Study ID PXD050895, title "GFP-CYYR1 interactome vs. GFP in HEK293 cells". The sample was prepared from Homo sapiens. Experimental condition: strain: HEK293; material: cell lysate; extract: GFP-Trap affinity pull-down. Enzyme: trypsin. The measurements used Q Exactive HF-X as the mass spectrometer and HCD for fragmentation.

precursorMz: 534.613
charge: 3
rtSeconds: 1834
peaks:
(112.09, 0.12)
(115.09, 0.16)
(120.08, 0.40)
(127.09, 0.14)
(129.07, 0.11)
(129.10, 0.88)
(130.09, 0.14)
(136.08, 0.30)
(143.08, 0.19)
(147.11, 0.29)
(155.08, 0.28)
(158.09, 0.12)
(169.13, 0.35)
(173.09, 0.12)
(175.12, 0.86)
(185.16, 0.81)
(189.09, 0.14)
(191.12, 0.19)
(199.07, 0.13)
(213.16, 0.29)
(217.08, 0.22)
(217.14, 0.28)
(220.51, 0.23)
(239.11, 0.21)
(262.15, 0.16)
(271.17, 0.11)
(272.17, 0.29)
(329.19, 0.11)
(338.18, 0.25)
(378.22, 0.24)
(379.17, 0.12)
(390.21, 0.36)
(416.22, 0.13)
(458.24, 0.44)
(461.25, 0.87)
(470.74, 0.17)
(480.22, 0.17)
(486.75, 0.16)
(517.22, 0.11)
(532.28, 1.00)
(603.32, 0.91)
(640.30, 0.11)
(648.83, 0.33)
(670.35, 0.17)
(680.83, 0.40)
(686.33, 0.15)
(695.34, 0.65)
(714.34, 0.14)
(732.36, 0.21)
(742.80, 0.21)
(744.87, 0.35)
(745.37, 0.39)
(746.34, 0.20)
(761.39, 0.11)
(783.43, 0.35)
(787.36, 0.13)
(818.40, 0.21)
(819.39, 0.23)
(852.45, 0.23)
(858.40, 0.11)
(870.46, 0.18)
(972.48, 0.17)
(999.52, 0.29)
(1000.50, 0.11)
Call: IVERDGLSEAAAQSR (firm, 99%)
Modified residues: none | Theoretical neutral mass: 1600.8169 Da | Bonds covered: 11 of 14 | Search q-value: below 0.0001 | Organism: Homo sapiens | Measured neutral mass: 1600.817 Da | Residues whose order the peaks leave open: E3-G6
Fragment ions:
  175.12 y_1+ +R
  262.15 y_2+ +S
  390.21 y_3+ +Q
  461.25 y_4+ +A
  532.28 y_5+ +A
  603.32 y_6+ +A
  732.36 y_7+ +E
  819.39 y_8+ +S
  695.34 y_13++
  744.87 y_14++ +V
  213.16 b_2+ +IV
  670.35 b_6+
  783.43 b_7+ +L
  870.46 b_8+ +S
  999.52 b_9+ +E
  158.09 y_1-NH3+
  714.34 y_7-H2O+
  458.24 y_9-NH3++
  972.48 y_10-NH3+
  486.75 y_10-NH3++
  686.33 y_13-H2O++
  852.45 b_8-H2O+
  185.16 a_2+
  115.09 int AA-CO
  143.08 int AA
  189.09 int SE-CO
  199.07 int SE-H2O
  217.08 int SE
  112.09 immonium R-NH3
  745.37 y_14++ iso1